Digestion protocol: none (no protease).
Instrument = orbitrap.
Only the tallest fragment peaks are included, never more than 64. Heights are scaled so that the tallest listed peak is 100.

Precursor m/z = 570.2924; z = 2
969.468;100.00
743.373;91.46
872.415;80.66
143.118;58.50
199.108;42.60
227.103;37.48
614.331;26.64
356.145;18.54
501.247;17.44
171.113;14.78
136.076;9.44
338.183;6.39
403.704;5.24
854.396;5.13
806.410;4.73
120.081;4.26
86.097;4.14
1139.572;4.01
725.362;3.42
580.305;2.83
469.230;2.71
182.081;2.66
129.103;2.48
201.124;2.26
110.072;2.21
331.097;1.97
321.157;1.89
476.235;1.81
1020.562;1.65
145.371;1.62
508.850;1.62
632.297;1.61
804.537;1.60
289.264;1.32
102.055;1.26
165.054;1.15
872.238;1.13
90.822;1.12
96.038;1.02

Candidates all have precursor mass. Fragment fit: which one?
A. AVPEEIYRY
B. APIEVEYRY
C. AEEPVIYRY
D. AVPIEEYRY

AVPEEIYRY (A). In terms of matched b and y ions, the counts are 8 for A, 3 for B, 4 for C and 6 for D.

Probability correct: 99%
Peak identities: y1 182.081, y2 338.183, y3 501.247, y4 614.331, y5 743.373, y6 872.415, y7 969.468, b2 171.113, y2-NH3 321.157, y5-H2O 725.362, y7-H2O 2+ 476.235, a2 143.118, precursor 1139.572, internal-PE-CO 199.108, internal-PE 227.103, internal-PEE 356.145, internal-PEEI 469.230, internal-PEEIY 632.297, imm L/I 86.097, imm E 102.055, imm Y 136.076